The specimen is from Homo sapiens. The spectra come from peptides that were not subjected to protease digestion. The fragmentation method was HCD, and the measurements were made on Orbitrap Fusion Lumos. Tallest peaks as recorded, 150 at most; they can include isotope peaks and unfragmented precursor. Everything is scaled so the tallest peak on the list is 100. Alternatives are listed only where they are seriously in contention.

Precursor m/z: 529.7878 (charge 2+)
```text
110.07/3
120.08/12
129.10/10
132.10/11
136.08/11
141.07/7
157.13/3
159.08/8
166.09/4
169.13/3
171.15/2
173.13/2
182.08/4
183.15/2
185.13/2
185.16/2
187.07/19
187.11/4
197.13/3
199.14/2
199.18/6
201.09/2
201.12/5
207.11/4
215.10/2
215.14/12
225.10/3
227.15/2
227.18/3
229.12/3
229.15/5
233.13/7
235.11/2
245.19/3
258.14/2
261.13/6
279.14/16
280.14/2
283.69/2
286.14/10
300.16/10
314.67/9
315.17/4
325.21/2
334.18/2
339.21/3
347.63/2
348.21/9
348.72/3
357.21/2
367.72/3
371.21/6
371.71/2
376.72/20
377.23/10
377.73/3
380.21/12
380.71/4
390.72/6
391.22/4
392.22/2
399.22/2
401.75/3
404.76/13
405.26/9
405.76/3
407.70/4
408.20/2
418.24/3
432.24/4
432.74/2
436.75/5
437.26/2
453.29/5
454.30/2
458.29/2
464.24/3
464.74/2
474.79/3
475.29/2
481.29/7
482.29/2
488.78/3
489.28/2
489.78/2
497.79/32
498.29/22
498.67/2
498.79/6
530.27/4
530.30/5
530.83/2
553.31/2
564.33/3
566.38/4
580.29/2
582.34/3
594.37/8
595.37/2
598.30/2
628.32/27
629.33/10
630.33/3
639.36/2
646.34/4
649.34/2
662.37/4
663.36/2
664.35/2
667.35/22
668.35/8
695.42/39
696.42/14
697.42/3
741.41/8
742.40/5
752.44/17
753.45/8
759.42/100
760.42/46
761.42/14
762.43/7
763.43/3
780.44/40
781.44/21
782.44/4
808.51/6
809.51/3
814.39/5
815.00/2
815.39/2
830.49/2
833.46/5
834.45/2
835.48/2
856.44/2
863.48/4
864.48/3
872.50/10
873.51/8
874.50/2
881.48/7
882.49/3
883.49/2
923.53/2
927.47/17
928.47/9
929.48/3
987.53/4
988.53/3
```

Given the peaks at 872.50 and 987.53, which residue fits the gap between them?
The match is aspartate (D): gap 115.03, residue mass 115.03.

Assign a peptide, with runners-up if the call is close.
1. ADLPRNIM(ox)L	99%

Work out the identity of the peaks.
759.42 y6+; 760.42 y6+ M+1; 780.44 b7+; 695.42 y6-CH4SO+; 497.79 p-CH4SO++; 628.32 internal-PRNIM(ox); 667.35 b6+; 498.29 p-CH4SO++ M+1; 781.44 b7+ M+1; 187.07 b2+; 752.44 a7+; 927.47 b8+; 279.14 y2+; 696.42 y6-CH4SO+ M+1; 761.42 y6+ M+2; 404.76 y7-CH4SO++; 215.14 y2-CH4SO+; 380.21 y6++; 132.10 y1+; 629.33 internal-PRNIM(ox) M+1; 300.16 b3+; 872.50 y7+; 928.47 b8+ M+1; 348.21 y6-CH4SO++; 405.26 y7-CH4SO++ M+1; 668.35 b6+ M+1; 753.45 a7+ M+1; 873.51 y7+ M+1; 159.08 a2+; 481.29 internal-LPRN; 762.43 y6+ M+3; 808.51 y7-CH4SO+; 261.13 y2-H2O+; 498.79 p-CH4SO++ M+2; 390.72 b7++; 436.75 y7++; 662.37 y5+; 782.44 b7+ M+2; 863.48 b8-CH4SO+; 987.53 y8+; 391.22 b7++ M+1; 380.71 y6++ M+1; 809.51 y7-CH4SO+ M+1; 464.24 b8++; 348.72 y6-CH4SO++ M+1; 697.42 y6-CH4SO+ M+2; 405.76 y7-CH4SO++ M+2; 988.53 y8+ M+1; 929.48 b8+ M+2; 630.33 internal-PRNIM(ox) M+2; 864.48 b8-CH4SO+ M+1; 334.18 b6++; 649.34 b6-H2O+; 663.36 y5+ M+1; 553.31 b5+; 437.26 y7++ M+1; 923.53 y8-CH4SO+; 392.22 y3+; 639.36 a6+; 482.29 internal-LPRN M+1; 280.14 y2+ M+1; 464.74 b8++ M+1